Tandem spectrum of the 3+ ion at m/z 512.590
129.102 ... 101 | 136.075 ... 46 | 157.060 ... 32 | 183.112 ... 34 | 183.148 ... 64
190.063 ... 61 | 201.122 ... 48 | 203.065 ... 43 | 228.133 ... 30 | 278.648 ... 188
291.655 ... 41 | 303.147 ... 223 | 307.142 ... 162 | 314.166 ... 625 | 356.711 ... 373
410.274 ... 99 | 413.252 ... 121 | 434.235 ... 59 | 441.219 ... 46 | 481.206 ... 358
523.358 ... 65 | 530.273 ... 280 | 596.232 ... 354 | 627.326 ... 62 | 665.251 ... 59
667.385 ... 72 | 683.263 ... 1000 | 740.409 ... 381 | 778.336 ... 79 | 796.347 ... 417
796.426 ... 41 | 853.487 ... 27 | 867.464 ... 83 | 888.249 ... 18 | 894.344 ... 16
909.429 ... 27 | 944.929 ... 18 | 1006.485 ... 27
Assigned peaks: y2 +C[+57.0215]K = 307.14, y4 +SS = 481.21, y5 +D = 596.23, y6 +S = 683.26, y7 +L = 796.35, y8 +I = 909.43, y9 +P = 1006.49, b4 = 530.27, b5 +P = 627.33, b5²⁺ = 314.17, b6 +I = 740.41, b7 +L = 853.49, y1-H2O = 129.10, y6-H2O = 665.25, y7-H2O = 778.34, a1 = 190.06, a2 = 303.15, internal-LS-H2O = 183.11, internal-LS = 201.12, internal-SD = 203.07, internal-LKAP = 410.27
Putative peptide: [+57.0215]-C[+57.0215]LKAPILSDSSC[+57.0215]K
Confidence: 0.60
Alternative assignments: C[+57.0215]LK[+57.0215]APILSDSSC[+57.0215]K (confidence 0.10)
Observed mass: 1534.748 Da

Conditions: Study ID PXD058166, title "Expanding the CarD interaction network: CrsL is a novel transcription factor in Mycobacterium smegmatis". The origin of the sample is Mycolicibacterium smegmatis. Recorded for this sample: material: cells; genotype: wild type (untagged); time: stationary phase (24 h); medium: Middlebrook 7H9 with 0.2% glycerol and 0.05% Tween 80; extract: anti-FLAG immunoprecipitation eluate. Enzyme used for proteolysis: trypsin. Peptides were fragmented with HCD and the spectra were recorded on Orbitrap Fusion Lumos.